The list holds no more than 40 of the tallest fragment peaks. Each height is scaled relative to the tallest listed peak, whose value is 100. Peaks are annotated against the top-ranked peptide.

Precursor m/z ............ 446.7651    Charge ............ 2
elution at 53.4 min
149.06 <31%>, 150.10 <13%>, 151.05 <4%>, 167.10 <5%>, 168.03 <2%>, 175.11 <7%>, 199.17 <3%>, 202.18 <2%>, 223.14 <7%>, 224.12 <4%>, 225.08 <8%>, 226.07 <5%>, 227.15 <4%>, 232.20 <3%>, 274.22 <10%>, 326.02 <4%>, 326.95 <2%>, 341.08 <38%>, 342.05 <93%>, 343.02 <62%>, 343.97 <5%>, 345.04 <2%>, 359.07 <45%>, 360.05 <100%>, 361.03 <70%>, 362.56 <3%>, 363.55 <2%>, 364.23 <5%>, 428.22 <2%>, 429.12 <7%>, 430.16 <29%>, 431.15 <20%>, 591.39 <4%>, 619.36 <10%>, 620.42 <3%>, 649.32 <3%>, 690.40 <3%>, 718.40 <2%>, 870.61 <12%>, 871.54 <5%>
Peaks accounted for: y1 (175.11) | y2 (274.22) | b5 (619.36) | b6 (718.40) | y5-NH3 (649.32) | a2 (199.17) | a5 (591.39) | a6 (690.40) | b5 iso1 (620.42)
Putative peptide: LLLQEVR with a sodium ion in place of a proton (+21.982 Da) (unlocalised), probability 25%

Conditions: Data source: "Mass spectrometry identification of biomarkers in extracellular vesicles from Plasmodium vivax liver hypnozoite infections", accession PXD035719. Experimental condition: material: plasma extracellular vesicles. Peptides were generated by digestion with trypsin. Note that the data were acquired on Orbitrap Fusion Lumos with HCD fragmentation. Fragments were measured at unit resolution, so match them within 0.5 m/z.